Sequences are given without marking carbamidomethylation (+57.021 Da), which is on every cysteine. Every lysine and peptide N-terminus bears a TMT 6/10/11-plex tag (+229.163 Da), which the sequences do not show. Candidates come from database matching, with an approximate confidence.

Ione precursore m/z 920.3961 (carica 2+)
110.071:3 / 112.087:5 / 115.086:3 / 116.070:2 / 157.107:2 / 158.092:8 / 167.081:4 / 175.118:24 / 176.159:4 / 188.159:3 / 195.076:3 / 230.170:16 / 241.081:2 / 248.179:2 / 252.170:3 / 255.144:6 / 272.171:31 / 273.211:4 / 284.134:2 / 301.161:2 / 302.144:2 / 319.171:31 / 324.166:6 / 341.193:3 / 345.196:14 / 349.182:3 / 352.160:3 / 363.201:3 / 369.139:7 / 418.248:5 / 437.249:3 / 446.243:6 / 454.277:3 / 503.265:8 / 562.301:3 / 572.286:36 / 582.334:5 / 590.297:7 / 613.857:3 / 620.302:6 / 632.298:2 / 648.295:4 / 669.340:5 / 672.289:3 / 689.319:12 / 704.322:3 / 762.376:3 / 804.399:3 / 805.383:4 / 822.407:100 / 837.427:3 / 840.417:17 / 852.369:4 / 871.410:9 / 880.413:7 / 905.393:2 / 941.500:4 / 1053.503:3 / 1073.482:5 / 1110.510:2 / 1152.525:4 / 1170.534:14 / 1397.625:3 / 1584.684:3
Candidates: {"DTGS[Phospho]PPASEGPTDGSR": "90%"}
Modifications: phosphorylation on S4
Calculated mass: 1838.7887 Da
Precursor error: -6.0 ppm
Explained intensity: 44%
Bonds covered: 10 of 15
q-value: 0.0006
From protein: KICSTOR complex protein ITFG2 (ITFG2, Q969R8)
Residues: 217-232
Protein's organism: Homo sapiens
Observed mass: 1838.778 Da
Labelled peaks:
- imm R-NH3, 112.087
- y1-H2O, 157.107
- y1-NH3, 158.092
- y1, 175.118
- whole tag, 230.170
- y3-H2O, 301.161
- y3-NH3, 302.144
- y3, 319.171
- b1, 345.196
- a2, 418.248
- b2, 446.243
- b3, 503.265
- b4-H3PO4, 572.286
- y6, 632.298
- b5-H3PO4, 669.340
- y7-NH3, 672.289
- y7, 689.319
- b7-H3PO4, 837.427
- p-H3PO4^2, 871.410
- y9, 905.393
- b9-H3PO4, 1053.503
- y11, 1073.482
- y12-H2O, 1152.525
- y12, 1170.534
- y15-H3PO4, 1397.625

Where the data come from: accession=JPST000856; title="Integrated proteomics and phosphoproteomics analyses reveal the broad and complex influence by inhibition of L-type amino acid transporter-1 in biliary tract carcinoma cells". The sample under study is from Homo sapiens. Sample conditions: strain: KKU-100; material: biliary tract cancer cells; extract: IMAC phosphopeptide enrichment. Proteolytic enzyme: trypsin. The instrument was Q Exactive.